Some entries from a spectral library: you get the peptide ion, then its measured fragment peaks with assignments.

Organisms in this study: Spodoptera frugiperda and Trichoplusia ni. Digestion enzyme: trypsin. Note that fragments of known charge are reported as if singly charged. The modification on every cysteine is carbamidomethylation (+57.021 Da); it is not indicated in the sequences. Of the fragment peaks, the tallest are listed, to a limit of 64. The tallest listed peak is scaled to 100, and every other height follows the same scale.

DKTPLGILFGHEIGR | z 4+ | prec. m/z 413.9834
    120.081;10 = Imm-F
    126.443;2
    132.267;1
    143.118;16 = int(LG-CO)
    147.389;4
    147.412;11
    147.424;2
    167.093;3 = int(GH-CO)
    171.113;5 = int(LG)
    175.119;4 = y1
    178.060;2
    195.088;3 = int(GH)
    196.534;2
    207.620;9
    232.141;5 = y2
    233.165;13 = int(LF-CO)
    241.156;2
    244.129;8 = b2
    261.159;2 = int(LF)
    283.142;5
    284.200;3
    294.686;2
    301.152;3
    308.353;2
    315.141;3
    315.849;2
    317.158;4
    324.132;4 = int(GHE)
    326.966;3
    327.167;3 = b3-H2O
    345.177;14 = b3
    399.208;3 = y7-H2O 2+
    405.043;3
    429.260;2
    442.229;13 = b4
    464.825;4
    474.268;33 = y4
    549.799;4
    584.279;3
    594.324;11 = b6-H2O
    611.326;51 = y5
    613.324;3
    668.348;86 = y6
    815.416;100 = y7
    928.505;49 = y8
    1208.307;3
    1376.879;34
Estimated confidence: 0.99

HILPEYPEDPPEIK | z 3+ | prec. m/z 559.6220
    120.081;1
    129.103;3 = y1-H2O
    130.087;2 = y1-NH3
    136.076;33 = Imm-Y
    147.113;4 = y1
    199.108;6 = int(PE-CO)
    223.156;6 = a2
    227.103;10 = int(PE)
    251.151;14 = b2
    260.197;6 = y2
    324.156;5 = int(PPE)
    340.187;5 = int(LPE)
    342.130;15 = int(PED)
    346.224;19 = b3-H2O
    360.167;1
    364.235;29 = b3
    390.167;4 = int(PEY)
    409.246;1
    437.241;4 = int(PPEI)
    439.184;3 = int(PEDP)
    455.251;3
    475.284;2
    482.283;1
    486.294;7 = y4
    500.246;1
    503.250;2 = int(LPEY)
    527.226;3
    542.272;2
    543.253;4
    544.269;1 = y9 2+
    562.337;3 = a5
    565.336;5 = y5-H2O
    583.346;100 = y5
    590.331;40 = b5
    612.317;3
    640.312;8
    665.280;8 = int(PEDPPE)
    698.374;8 = y6
    709.403;3
    725.400;10 = a6
    753.394;23 = b6
    755.384;2
    778.365;4
    809.404;2 = y7-H2O
    827.417;10 = y7
    868.443;2
    888.448;1
    906.458;2 = y8-H2O
    924.469;61 = y8
Estimated confidence: 0.99

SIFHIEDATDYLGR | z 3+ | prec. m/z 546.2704
    120.081;27 = Imm-F
    128.107;3
    136.076;24 = Imm-Y
    147.113;5
    173.129;55 = a2
    175.119;5 = y1
    178.211;8
    198.125;6
    201.124;15 = b2
    215.115;4 = y2-NH3
    217.082;10 = int(TD)
    217.135;17
    226.120;20
    232.141;22 = y2
    245.130;17
    249.160;3
    251.103;6
    257.140;4 = int(FH-CO)
    285.135;26 = int(FH)
    297.156;6
    343.233;3
    345.223;37 = y3
    373.184;4
    398.220;14 = int(IFH)
    407.236;5
    415.234;5
    444.224;5
    457.256;3 = a4
    464.253;14
    485.255;20 = b4
    508.289;79 = y4
    514.299;12
    514.809;4
    518.276;4
    535.294;5
    573.329;4
    598.338;13 = b5
    623.317;78 = y5
    642.286;17
    648.380;16
    655.418;13
    706.361;3 = y6-H2O
    718.845;9 = y12 2+
    719.416;57
    724.359;26 = y6
    725.375;5
    727.381;5 = b6
    766.448;6
    783.473;17
    830.448;20
    842.406;48 = b7
    847.470;39
    866.445;3
    880.523;30
    911.421;3
    913.448;26 = b8
    944.523;100
    1039.476;5 = y9
    1040.465;5
    1091.597;40
    1105.790;3
    1129.511;13 = b10
    1134.540;4 = y10-H2O
    1152.563;12 = y10
Estimated confidence: 0.99